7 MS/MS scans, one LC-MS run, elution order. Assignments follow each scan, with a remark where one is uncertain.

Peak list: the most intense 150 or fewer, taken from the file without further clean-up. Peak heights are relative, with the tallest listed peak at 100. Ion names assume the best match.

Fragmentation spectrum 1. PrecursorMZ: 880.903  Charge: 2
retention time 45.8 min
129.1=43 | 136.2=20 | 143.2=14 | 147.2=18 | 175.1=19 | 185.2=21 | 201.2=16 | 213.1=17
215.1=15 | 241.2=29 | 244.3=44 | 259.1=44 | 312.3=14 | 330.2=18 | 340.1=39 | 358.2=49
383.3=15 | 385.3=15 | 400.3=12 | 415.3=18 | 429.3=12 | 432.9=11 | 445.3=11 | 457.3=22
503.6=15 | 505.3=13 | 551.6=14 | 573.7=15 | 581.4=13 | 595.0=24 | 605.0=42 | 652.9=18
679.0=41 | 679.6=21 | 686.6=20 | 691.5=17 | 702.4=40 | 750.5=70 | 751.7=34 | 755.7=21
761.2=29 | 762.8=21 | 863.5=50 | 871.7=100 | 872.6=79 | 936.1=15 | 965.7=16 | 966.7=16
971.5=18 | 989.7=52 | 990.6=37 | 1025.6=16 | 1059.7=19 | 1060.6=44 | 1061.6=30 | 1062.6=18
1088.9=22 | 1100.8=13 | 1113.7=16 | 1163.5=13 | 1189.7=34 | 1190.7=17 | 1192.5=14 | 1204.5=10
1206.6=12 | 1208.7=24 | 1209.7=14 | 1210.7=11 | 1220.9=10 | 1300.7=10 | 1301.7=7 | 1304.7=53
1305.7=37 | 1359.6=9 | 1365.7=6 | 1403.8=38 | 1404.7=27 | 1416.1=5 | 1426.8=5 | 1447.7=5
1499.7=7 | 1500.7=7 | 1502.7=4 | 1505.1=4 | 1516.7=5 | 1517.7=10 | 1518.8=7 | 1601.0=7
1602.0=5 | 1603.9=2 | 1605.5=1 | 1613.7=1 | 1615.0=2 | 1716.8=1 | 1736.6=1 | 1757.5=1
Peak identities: 147.2 (y1), 244.3 (y2), 702.4 (y6), 989.7 (y9), 1060.6 (y10), 1189.7 (y11), 1304.7 (y12), 652.9 (y12++), 1403.8 (y13), 1502.7 (y14), 1603.9 (y15), 259.1 (b2), 358.2 (b3), 457.3 (b4), 1517.7 (b14), 971.5 (y9-H2O), 241.2 (b2-H2O), 1499.7 (b14-H2O), 1500.7 (b14-NH3), 330.2 (a3), 429.3 (a4), 871.7 (parent-H2O++), 990.6 (y9 M+1), 1061.6 (y10 M+1), 1190.7 (y11 M+1), 1305.7 (y12 M+1), 1404.7 (y13 M+1), 1518.8 (b14 M+1)
Likeliest peptide: (ac)-DTVVDEAGETSHSFPK (confidence 75%)

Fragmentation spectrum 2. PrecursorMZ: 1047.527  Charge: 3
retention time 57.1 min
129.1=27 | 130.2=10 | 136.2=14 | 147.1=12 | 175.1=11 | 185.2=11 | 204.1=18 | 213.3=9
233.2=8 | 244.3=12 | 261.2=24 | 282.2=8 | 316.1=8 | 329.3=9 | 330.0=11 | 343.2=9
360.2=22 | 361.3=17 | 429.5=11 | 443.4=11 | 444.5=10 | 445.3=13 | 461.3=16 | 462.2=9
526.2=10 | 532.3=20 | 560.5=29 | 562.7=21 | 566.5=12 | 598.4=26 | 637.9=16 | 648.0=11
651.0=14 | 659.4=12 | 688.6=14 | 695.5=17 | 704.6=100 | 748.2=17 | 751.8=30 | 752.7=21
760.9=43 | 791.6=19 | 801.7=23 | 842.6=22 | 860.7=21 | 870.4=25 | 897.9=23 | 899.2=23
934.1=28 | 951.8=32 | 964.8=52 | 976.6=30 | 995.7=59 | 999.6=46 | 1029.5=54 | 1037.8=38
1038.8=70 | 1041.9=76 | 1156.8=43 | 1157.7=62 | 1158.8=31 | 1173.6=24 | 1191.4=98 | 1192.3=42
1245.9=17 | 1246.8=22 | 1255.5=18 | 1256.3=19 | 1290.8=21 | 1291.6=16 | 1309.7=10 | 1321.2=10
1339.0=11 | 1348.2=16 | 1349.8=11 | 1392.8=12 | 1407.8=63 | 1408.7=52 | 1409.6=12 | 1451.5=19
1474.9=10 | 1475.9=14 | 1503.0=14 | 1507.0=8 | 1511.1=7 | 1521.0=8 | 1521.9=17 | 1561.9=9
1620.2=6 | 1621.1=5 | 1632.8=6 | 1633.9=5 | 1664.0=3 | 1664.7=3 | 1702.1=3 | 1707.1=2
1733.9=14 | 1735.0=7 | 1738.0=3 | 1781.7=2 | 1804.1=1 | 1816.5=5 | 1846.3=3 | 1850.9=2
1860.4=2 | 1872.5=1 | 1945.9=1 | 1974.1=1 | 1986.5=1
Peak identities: 147.1 (y1), 598.4 (y11++), 1407.8 (y13), 704.6 (y13++), 1521.0 (y14), 1707.1 (y16), 1191.4 (y23++), 213.3 (b2), 560.5 (b5), 1157.7 (b11), 1521.9 (b15), 1733.9 (b17), 1246.8 (y24-H2O++), 282.2 (b3-H2O), 185.2 (a2), 1349.8 (a13), 760.9 (y14++ or b15++), 801.7 (y7 or y15-H2O++), 1041.9 (parent-H2O+++), 136.2 (Y immonium), 1158.8 (b11 M+1), 1408.7 (y13 M+1), 1735.0 (b17 M+1)
Likeliest peptide: VLSFIAKPDN(deam)AGYGSVIPDAHDAESHSLTK (confidence 60%) / VLSFIAKPDNAGYGSVIPDAHDAESHSLTK selected as M+1 (confidence 30%)
The extra dalton could be deamidation or an isotope peak.

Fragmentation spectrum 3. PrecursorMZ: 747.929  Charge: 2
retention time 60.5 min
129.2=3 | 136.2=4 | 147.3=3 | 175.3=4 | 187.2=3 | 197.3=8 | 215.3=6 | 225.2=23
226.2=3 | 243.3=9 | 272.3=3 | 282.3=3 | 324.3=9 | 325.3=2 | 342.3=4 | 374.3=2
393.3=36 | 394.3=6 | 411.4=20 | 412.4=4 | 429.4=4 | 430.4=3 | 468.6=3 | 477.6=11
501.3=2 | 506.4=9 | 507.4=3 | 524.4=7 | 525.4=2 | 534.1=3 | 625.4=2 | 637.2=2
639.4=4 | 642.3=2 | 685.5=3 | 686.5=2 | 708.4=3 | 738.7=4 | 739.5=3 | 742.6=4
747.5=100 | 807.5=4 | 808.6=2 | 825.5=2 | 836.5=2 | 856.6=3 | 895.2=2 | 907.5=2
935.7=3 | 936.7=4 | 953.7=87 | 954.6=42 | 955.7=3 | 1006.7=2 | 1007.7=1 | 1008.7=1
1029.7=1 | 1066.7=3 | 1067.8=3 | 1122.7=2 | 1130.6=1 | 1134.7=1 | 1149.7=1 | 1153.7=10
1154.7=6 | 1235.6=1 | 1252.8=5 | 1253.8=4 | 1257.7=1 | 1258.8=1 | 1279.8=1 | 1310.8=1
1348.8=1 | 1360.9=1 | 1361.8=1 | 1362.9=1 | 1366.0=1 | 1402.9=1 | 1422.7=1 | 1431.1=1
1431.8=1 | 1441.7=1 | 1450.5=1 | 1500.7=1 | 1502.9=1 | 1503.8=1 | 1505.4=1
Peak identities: 147.3 (y1), 430.4 (y4), 685.5 (y7), 742.6 (y8), 856.6 (y9), 953.7 (y10), 477.6 (y10++), 1066.7 (y11), 534.1 (y11++), 1153.7 (y12), 1252.8 (y13), 243.3 (b2), 342.3 (b3), 429.4 (b4), 639.4 (b6), 907.5 (b9), 1348.8 (b14), 129.2 (y1-H2O), 935.7 (y10-H2O), 936.7 (y10-NH3), 225.2 (b2-H2O), 324.3 (b3-H2O), 411.4 (b4-H2O), 524.4 (b5-H2O), 215.3 (a2), 525.4 (b5-H2O M+1), 954.6 (y10 M+1), 1154.7 (y12 M+1), 1253.8 (y13 M+1)
Likeliest peptide: (ac)-TVVSIPNGPSALAVK (confidence 75%)

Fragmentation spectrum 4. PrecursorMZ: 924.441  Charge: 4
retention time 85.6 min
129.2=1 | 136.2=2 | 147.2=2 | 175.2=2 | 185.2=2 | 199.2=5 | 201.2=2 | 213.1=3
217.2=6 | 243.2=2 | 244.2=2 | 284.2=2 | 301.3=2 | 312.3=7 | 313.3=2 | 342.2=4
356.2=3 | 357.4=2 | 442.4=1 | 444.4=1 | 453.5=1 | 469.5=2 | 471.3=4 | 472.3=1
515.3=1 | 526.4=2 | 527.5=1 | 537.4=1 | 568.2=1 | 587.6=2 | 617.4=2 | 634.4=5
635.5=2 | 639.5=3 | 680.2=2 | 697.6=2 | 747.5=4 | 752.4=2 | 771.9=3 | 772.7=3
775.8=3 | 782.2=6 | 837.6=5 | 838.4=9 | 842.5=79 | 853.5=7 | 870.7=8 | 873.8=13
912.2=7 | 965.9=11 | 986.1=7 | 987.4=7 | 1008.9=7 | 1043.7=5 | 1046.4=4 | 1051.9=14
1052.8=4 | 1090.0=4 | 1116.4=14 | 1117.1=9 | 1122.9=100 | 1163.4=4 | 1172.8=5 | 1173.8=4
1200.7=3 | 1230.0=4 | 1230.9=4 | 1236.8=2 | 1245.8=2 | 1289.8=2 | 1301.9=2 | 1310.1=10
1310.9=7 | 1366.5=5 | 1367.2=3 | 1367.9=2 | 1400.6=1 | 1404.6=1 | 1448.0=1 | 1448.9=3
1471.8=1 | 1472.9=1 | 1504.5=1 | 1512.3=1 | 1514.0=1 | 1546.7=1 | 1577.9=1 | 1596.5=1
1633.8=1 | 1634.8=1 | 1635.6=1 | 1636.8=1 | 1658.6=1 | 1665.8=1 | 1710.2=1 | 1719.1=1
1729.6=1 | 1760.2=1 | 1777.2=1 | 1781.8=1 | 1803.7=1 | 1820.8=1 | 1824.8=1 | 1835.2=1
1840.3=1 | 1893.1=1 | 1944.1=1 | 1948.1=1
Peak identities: 175.2 (y1), 213.1 (y3++), 639.5 (y5), 752.4 (y6), 853.5 (y7), 1289.8 (y11), 771.9 (y13++), 987.4 (y17++), 1116.4 (y19++), 1172.8 (y20++), 1230.0 (y21++), 1310.1 (y22++), 873.8 (y22+++), 965.9 (y24+++), 1090.0 (y27+++), 217.2 (b2), 312.3 (b3-H2O), 1051.9 (y18++ or y26+++)
Likeliest peptide: ESIPDEEYIC(cam)NLEEAEMVRPGEHITILTYSR selected as M+1 (confidence 60%) / ESIPDEEYIC(cam)N(deam)LEEAEMVRPGEHITILTYSR (confidence 40%)
The extra dalton could be deamidation or an isotope peak.

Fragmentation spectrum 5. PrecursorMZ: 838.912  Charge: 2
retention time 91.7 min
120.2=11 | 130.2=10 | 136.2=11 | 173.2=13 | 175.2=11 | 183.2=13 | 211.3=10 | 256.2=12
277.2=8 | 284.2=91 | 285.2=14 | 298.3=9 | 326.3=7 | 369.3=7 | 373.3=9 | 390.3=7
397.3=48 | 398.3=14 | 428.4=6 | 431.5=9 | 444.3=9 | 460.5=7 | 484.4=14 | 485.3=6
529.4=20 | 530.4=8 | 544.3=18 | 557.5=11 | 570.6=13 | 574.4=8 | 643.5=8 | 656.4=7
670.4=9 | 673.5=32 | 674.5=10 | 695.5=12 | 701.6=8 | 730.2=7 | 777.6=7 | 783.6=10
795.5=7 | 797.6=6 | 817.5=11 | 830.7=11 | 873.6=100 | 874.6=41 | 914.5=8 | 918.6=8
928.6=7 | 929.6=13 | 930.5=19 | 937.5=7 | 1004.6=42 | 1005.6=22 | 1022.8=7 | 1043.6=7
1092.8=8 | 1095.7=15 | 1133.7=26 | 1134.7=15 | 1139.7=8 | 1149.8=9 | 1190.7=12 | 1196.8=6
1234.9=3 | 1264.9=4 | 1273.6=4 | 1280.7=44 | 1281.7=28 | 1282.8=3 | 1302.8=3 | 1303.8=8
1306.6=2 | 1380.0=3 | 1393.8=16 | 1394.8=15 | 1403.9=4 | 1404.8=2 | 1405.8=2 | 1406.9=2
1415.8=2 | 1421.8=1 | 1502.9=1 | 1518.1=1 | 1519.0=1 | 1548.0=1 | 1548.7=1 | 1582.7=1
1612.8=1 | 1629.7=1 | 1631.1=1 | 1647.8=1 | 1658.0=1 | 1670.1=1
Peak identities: 175.2 (y1), 873.6 (y9), 1004.6 (y10), 1133.7 (y11), 1280.7 (y12), 1393.8 (y13), 284.2 (b2), 397.3 (b3), 544.3 (b4), 673.5 (b5), 428.4 (y9-H2O++), 656.4 (b5-NH3), 256.2 (a2), 369.3 (a3), 120.2 (F immonium), 398.3 (b3 M+1), 674.5 (b5 M+1), 874.6 (y9 M+1), 1005.6 (y10 M+1), 1134.7 (y11 M+1), 1281.7 (y12 M+1), 1394.8 (y13 M+1)
Likeliest peptide: (+26)-EQIFEMPTGGAAIMR (confidence 40%)

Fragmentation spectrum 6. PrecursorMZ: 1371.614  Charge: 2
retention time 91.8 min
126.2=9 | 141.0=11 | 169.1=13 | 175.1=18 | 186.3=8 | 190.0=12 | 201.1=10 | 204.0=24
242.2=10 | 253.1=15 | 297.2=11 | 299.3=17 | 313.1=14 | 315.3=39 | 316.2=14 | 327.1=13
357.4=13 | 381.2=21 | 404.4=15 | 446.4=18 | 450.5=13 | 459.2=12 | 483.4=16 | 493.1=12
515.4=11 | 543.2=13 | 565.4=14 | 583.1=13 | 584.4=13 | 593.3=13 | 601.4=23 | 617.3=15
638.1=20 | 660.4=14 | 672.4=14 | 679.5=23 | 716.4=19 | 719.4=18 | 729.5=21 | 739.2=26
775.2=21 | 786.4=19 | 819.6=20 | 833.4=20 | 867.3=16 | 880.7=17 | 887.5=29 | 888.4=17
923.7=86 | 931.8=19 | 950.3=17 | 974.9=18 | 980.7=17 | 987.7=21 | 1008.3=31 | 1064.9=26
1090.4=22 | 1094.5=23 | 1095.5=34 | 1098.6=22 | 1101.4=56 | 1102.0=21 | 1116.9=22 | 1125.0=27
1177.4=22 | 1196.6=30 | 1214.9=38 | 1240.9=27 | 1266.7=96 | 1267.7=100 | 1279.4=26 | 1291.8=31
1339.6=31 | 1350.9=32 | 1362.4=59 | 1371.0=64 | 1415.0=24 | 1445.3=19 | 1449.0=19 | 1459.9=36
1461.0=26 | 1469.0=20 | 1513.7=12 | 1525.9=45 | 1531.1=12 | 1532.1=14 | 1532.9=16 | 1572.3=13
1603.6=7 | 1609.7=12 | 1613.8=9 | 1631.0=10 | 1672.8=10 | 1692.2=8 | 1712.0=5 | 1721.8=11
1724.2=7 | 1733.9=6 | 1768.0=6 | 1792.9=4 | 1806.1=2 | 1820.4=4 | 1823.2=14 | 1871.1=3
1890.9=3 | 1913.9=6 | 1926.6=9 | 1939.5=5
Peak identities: 175.1 (y1), 565.4 (y5), 1098.6 (y9), 1266.7 (y11), 1525.9 (y13), 1672.8 (y14), 315.3 (b3), 638.1 (b5), 297.2 (b3-H2O), 719.4 (b6-H2O), 1362.4 (parent-H2O++)
Likeliest peptide: SNLYC(cam)VC(cam)GDFC(cam)VPAEYLQAGVYR selected as M+1 (confidence 65%)

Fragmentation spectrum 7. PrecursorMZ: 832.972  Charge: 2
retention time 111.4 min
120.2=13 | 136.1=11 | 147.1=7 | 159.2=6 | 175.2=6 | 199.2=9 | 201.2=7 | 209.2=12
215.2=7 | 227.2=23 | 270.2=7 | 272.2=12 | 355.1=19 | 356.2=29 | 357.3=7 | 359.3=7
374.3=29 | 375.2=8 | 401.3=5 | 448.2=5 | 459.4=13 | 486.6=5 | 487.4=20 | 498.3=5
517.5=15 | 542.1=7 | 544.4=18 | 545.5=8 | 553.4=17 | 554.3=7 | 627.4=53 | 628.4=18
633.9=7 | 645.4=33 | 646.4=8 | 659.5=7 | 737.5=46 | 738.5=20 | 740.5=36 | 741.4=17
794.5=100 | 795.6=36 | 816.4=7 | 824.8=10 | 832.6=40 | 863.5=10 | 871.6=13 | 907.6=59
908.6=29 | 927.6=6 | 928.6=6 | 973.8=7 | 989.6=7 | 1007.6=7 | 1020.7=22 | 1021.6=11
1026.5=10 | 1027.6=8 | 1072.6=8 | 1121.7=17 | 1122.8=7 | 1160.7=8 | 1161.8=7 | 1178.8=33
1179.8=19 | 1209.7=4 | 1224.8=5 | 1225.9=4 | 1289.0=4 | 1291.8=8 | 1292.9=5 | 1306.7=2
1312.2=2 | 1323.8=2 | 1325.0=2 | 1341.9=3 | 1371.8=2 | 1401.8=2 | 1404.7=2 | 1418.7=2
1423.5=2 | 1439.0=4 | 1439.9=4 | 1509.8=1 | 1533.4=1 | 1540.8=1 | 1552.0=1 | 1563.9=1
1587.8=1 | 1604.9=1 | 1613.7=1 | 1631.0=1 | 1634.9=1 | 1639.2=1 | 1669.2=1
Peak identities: 175.2 (y1), 272.2 (y2), 359.3 (y3), 553.4 (y5), 737.5 (y7), 794.5 (y8), 907.6 (y9), 1020.7 (y10), 1121.7 (y11), 1178.8 (y12), 1291.8 (y13), 1439.0 (y14), 227.2 (b2), 374.3 (b3), 487.4 (b4), 544.4 (b5), 645.4 (b6), 871.6 (b8), 928.6 (b9), 1209.7 (b12), 1306.7 (b13), 1160.7 (y12-H2O), 209.2 (b2-H2O), 356.2 (b3-H2O), 627.4 (b6-H2O), 740.5 (b7-H2O), 1007.6 (b10-H2O), 1289.0 (b13-H2O), 199.2 (a2), 459.4 (a4), 120.2 (F immonium), 375.2 (b3 M+1), 545.5 (b5 M+1), 554.3 (y5 M+1), 628.4 (b6-H2O M+1), 646.4 (b6 M+1), 738.5 (y7 M+1), 741.4 (b7-H2O M+1), 795.6 (y8 M+1), 908.6 (y9 M+1), 1021.6 (y10 M+1), 1122.8 (y11 M+1), 1179.8 (y12 M+1), 1292.9 (y13 M+1)
Likeliest peptide: (+26)-ISFLGTLIGPSPPSPR (confidence 85%)
Explained intensity: 75%
Bonds covered: 13 of 15

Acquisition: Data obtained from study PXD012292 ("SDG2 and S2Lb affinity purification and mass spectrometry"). Taxon: Arabidopsis thaliana. Affinity purification-mass spectrometry was used to identify proteins interacting with the Arabidopsis histone H3K4 methyltransferase SDG2 and the COMPASS-like subunit S2Lb. Immunoprecipitates from myc-SDG2 and S2Lb-GFP expressing seedlings were compared with wild-type seedling controls across biological replicates. Sample conditions: material: seedlings; time: 10 days old. For digestion, trypsin was used. Analysis was carried out on Orbitrap Fusion. Low-resolution MS/MS; allow 0.5 m/z on fragment masses.